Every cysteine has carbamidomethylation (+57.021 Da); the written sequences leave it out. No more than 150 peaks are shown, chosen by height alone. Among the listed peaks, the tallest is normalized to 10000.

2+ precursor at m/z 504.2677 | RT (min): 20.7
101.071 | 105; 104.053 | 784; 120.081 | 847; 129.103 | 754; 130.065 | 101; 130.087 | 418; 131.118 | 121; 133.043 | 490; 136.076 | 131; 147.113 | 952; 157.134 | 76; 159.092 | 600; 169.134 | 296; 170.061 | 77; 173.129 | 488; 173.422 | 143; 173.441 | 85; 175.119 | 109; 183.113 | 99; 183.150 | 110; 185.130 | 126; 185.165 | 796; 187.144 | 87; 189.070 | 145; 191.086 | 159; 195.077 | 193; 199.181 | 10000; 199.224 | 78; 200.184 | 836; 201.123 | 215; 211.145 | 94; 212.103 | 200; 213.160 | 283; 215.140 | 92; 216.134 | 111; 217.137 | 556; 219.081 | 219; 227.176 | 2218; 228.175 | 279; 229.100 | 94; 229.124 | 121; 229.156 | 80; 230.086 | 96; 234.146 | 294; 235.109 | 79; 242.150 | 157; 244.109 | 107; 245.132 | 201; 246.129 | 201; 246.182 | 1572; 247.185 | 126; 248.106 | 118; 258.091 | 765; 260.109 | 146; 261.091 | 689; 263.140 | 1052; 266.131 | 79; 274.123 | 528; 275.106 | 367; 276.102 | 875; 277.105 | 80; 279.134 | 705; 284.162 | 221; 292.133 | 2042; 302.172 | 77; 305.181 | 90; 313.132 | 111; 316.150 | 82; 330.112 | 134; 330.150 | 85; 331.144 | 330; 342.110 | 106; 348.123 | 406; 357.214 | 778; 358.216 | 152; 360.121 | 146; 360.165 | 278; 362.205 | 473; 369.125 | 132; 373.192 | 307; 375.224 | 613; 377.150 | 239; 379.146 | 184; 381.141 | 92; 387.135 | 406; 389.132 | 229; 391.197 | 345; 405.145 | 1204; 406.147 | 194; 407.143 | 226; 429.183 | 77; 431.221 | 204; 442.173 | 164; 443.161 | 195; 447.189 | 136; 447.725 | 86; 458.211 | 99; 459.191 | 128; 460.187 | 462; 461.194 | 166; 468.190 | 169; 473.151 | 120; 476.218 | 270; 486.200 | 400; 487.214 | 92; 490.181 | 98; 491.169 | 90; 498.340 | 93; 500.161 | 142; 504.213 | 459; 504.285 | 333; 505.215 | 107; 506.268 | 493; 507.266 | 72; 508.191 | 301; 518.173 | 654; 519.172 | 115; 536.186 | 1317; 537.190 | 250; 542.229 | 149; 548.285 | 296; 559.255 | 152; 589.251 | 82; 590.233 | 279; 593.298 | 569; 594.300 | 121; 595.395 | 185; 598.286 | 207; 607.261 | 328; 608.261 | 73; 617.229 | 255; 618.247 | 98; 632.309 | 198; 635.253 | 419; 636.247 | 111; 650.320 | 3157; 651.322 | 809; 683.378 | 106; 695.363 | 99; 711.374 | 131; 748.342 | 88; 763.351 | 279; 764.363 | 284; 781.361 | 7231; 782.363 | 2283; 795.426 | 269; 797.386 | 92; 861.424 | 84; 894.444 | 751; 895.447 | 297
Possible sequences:
1) LIMGSMEVK	0.99
Mods: none
Elemental formula: C43H78N10O13S2
Theoretical neutral mass: 1006.5191 Da
Intensity explained: 61%
Bonds covered: 8 of 8
Order taken from the database: none
Assignments:
imm M 104.053
y(1)-H2O 129.103
y(1)-NH3 130.087
y(1) 147.113
MG internal 189.070
SM-CO internal 191.086
a(2) 199.181
a(2) 13C 200.184
IM-CO internal 217.137
SM internal 219.081
b(2) 227.176
y(2)-NH3 229.156
IM internal 245.132
y(2) 246.182
y(2) 13C 247.185
MGS-H2O internal 258.091
ME internal 261.091
MGS internal 276.102
MGS internal 13C 277.105
SME-H2O internal 330.112
SME internal 348.123
y(3)-H2O 357.214
y(3)-H2O 13C 358.216
y(3) 375.224
GSME internal 405.145
GSME internal 13C 406.147
MGSM internal 407.143
SMEV internal 447.189
y(8)++ 447.725
y(4) 506.268
y(5) 593.298
y(5) 13C 594.300
y(6)-H2O 632.309
y(6) 650.320
y(6) 13C 651.322
y(7)-H2O 763.351
y(7) 781.361
y(7) 13C 782.363
b(8) 861.424
y(8) 894.444
y(8) 13C 895.447

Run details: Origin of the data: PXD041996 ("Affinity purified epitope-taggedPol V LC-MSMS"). Source organism: Arabidopsis thaliana. Experimental condition: strain: T87 cell line; material: cultured cells; genotype: stably expressing 3xFLAG-10xHis-NRPE1 and GFP; extract: anti-FLAG affinity purified Pol V complex; medium: JPL3 medium. The digest was prepared with trypsin. Spectra were recorded on Q Exactive using HCD fragmentation.